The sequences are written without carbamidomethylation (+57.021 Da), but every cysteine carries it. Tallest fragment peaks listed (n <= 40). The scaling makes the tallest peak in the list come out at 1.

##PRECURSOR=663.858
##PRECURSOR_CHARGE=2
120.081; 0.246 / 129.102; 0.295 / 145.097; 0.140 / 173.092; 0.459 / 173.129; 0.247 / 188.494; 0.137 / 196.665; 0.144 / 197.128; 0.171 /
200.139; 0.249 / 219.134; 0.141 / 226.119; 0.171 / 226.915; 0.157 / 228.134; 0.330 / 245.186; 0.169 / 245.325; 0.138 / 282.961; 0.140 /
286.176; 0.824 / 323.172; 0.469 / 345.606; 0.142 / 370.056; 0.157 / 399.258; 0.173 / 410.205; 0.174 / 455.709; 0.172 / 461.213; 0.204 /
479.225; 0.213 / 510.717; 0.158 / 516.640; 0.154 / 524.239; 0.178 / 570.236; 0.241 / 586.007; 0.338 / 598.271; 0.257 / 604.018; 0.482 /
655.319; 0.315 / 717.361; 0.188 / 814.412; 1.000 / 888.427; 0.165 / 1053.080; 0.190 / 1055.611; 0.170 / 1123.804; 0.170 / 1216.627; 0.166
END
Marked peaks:
| m/z | ion |
|---|---|
| 245.186 | y2+ |
| 717.361 | y6+ |
| 814.412 | y7+ |
| 173.092 | b2+ |
| 286.176 | b3+ |
| 399.258 | b4+ |
| 145.097 | a2+ |
| 323.172 | int(PPQ) |
| 410.205 | int(PPQS) |
| 570.236 | int(PPQSC) |
Top hit: TAIINPPQSCIL (99%)
Molecular formula: C58H99N15O18S; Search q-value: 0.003; Protein's organism: Caenorhabditis elegans

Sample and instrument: The sample under study is from Caenorhabditis elegans. The sample: strain: syp-4::ha(ie29); gfp::cosa-1(meIs8); genotype: HA-tagged SYP-4, GFP-tagged COSA-1; material: meiotic nuclei from germline; time: young adult (48 hours after L1); medium: peptone-enriched nematode growth medium with E. coli OP50; treatment: bait: anti-HA antibody (SYP-4::HA); extract: anti-HA immunoprecipitation, in-gel digestion. The peptides result from digestion with chymotrypsin.